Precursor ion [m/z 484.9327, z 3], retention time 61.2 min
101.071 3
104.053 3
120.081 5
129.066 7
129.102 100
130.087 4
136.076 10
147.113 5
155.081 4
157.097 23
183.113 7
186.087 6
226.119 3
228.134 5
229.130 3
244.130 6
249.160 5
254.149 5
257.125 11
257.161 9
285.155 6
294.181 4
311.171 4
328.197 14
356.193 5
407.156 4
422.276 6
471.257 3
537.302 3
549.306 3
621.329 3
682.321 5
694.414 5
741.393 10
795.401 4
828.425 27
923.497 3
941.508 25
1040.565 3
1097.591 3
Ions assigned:
internal AG-CO: 101.071
immonium F: 120.081
internal AG: 129.066
a(2): 129.102
y(1)-NH3: 130.087
y(1): 147.113
b(2): 157.097
internal GAG: 186.087
b(3): 228.134
internal DK: 244.130
internal AGAG: 257.125
a(4): 257.161
b(4): 285.155
y(2): 294.181
a(5): 328.197
b(5): 356.193
internal SGFD: 407.156
y(3): 422.276
y(8)^2: 471.257
y(4): 537.302
y(10)^2: 549.306
y(6): 741.393
y(7): 828.425
y(8)-H2O: 923.497
y(8): 941.508
y(10): 1097.591
Likeliest peptide: GVAGAGVLSGFDKFK
Chance of being right: 0.99
Monoisotopic mass: 1451.7773 Da
Precursor error: -0.7 ppm
Explained intensity: 83%
Cleavages seen: 11 of 14
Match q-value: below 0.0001
Protein's organism: Dreissena polymorpha
Precursor neutral mass: 1451.776 Da

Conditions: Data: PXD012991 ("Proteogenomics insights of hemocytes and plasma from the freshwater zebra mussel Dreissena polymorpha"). The sample comes from Dreissena polymorpha. The peptides come from proteins digested with trypsin. Data were collected on Q Exactive.